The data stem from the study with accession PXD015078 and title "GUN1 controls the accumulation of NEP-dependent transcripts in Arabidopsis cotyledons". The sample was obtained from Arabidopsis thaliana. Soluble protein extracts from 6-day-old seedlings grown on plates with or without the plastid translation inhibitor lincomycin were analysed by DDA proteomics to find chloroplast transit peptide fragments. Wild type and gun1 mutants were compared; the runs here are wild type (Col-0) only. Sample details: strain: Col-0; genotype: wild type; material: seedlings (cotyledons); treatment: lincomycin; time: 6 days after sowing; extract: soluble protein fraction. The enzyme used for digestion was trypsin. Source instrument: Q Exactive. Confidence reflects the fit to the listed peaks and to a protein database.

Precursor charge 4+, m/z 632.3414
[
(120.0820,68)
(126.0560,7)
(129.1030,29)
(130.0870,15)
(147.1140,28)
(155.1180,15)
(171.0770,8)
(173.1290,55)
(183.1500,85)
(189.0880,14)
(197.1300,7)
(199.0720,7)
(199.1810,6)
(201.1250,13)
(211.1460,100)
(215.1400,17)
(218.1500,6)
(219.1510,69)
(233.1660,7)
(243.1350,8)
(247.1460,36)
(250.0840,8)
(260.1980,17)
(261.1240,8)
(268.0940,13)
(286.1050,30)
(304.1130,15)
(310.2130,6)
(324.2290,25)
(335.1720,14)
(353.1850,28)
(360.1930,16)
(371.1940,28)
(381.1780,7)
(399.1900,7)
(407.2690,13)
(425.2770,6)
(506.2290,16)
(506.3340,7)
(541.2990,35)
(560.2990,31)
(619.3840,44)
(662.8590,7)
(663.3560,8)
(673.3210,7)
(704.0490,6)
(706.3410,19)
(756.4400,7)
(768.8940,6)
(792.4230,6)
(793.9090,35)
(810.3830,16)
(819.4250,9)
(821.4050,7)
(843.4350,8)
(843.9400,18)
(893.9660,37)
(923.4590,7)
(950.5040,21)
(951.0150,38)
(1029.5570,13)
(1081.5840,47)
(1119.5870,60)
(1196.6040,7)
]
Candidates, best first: {"ESSIPLITVFDKDPNNHPYVIK": "confident"}
Modifications: none; Molecular formula: C116H180N28O35; Calculated monoisotopic mass: 2525.3166 Da; Backbone bonds with an ion: 13 of 21; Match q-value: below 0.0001; Precursor neutral mass: 2525.336 Da
Peaks accounted for: 147.1140 is y1 | 260.1980 is y2 | 619.3840 is y5 | 756.4400 is y6 | 1081.5840 is y9 | 541.2990 is y9^2 | 1196.6040 is y10 | 662.8590 is y11^2 | 793.9090 is y13^2 | 843.4350 is y14^2 | 893.9660 is y15^2 | 950.5040 is y16^2 | 704.0490 is y18^3 | 304.1130 is b3 | 129.1030 is y1-H2O | 130.0870 is y1-NH3 | 199.0720 is b2-H2O | 286.1050 is b3-H2O | 399.1900 is b4-H2O | 189.0880 is a2 | 324.2290 is internal-IPL | 360.1930 is internal-PYV | 425.2770 is internal-PLIT | 506.2290 is internal-FDKD | 120.0820 is imm. F | 663.3560 is y11^2 iso1